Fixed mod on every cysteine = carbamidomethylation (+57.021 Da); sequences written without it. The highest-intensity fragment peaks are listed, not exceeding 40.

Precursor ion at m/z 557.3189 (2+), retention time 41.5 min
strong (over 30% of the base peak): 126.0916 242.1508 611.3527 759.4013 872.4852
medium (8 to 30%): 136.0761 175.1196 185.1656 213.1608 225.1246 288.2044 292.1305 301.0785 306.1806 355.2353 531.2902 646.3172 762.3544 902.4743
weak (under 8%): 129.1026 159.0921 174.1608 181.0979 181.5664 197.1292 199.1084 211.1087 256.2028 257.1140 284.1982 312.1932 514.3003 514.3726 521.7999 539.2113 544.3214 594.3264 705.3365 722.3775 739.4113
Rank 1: AK(ac)LLDNEIR, probability 90%
Mods: acetylation on K2
Elemental formula: C48H84N14O16
Monoisotopic mass: 1112.6190 Da
Share of listed intensity explained: 62%
Protein match: 26S proteasome regulatory subunit 6A (RPT5, P33297)
Position in protein: 34-42
Species: Saccharomyces cerevisiae
Precursor neutral mass: 1112.623 Da
Annotated peaks: {"imm K(ac)-NH3": 126.0916, "y1": 175.1196, "b2-NH3": 225.1246, "b2": 242.1508, "K(ac)L-CO internal": 256.2028, "K(ac)L internal": 284.1982, "y2": 288.2044, "b3": 355.2353, "y8²⁺": 521.7999, "y4": 531.2902, "y5": 646.3172, "y6": 759.4013, "y7": 872.4852}

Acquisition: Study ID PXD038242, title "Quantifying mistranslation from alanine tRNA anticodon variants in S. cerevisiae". Organism(s): Saccharomyces cerevisiae. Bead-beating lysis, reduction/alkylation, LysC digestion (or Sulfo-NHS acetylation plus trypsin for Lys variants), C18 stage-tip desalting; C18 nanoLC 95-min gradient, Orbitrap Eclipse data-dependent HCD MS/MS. Experimental condition: material: cells; medium: medium lacking leucine and uracil. The protease here was trypsin. The instrument in this experiment was Orbitrap Eclipse; ions were fragmented by HCD.